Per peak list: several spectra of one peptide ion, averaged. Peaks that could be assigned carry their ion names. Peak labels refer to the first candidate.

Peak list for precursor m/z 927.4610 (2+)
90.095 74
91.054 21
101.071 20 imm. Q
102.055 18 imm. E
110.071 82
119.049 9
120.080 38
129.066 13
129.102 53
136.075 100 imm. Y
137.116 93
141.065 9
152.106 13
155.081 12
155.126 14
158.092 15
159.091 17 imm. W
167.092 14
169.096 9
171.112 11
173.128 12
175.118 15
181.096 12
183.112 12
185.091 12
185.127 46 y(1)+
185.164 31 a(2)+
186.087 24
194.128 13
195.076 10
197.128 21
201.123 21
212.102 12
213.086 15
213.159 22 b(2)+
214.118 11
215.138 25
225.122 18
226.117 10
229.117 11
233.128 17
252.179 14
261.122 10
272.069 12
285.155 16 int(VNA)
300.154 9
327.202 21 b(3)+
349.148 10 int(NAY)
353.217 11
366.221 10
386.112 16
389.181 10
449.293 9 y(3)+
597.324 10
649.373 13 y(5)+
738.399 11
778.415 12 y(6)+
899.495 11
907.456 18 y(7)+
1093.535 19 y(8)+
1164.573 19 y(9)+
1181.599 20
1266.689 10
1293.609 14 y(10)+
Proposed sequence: IVNAYEAWEEAEQK(+8)R(+10) (prob. 0.99)
Modified residues: a heavy SILAC label on K14 and a heavy SILAC label on R15
Molecular formula: C69[13C]12H122N16[15N]6O27
Theoretical neutral mass: 1852.9074 Da
Residues the ladder does not order: I1-V2, A4-Y5, A11-E12, Q13-K14

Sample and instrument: The sample analysed here came from Escherichia coli. Frag. method: HCD.